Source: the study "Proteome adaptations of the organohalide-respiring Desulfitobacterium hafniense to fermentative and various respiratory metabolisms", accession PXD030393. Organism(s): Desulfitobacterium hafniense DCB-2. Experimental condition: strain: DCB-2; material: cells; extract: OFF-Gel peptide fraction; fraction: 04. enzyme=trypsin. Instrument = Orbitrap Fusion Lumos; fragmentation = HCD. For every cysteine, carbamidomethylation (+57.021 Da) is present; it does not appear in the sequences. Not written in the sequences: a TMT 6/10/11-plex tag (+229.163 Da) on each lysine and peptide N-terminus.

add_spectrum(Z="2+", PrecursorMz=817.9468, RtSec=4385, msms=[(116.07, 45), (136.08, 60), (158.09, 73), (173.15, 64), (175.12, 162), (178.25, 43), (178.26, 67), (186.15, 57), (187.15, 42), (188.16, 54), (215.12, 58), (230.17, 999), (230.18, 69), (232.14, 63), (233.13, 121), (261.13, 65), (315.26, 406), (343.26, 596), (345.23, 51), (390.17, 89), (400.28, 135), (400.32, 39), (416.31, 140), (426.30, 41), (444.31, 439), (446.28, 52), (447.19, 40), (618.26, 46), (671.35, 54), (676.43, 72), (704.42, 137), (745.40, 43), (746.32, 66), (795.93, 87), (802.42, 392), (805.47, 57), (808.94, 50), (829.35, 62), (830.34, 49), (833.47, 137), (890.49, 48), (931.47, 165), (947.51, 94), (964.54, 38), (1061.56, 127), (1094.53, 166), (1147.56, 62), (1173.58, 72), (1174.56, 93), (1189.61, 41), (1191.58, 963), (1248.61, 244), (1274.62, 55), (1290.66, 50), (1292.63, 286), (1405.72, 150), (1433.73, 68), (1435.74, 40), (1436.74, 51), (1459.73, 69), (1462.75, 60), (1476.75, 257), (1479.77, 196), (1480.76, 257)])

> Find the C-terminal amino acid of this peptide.
R = arginine.

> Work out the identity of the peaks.
Imm-Y (136.08), y1-NH3 (158.09), y1 (175.12), y2-NH3 (215.12), tag ion (230.17), y2 (232.14), int(PY-CO) (233.13), int(PY) (261.13), a1 (315.26), b1 (343.26), y3 (345.23), int(PYE) (390.17), a2 (416.31), b2-H2O (426.30), b2 (444.31), y4 (446.28), int(PYEG) (447.19), int(PYEGGN) (618.26), y6-NH3 (671.35), a4 (676.43), b4 (704.42), y7 (745.40), y8 (802.42), a5 (805.47), p-H2O++ (808.94), b5 (833.47), b6 (890.49), y9 (931.47), b7 (947.51), b8 (1061.56), y10 (1094.53), y11-H2O (1173.58), y11-NH3 (1174.56), b9 (1189.61), y11 (1191.58), y12-H2O (1274.62), b10 (1290.66), y12 (1292.63)

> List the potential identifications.
LTPYEGGNQTIGR, probability 0.99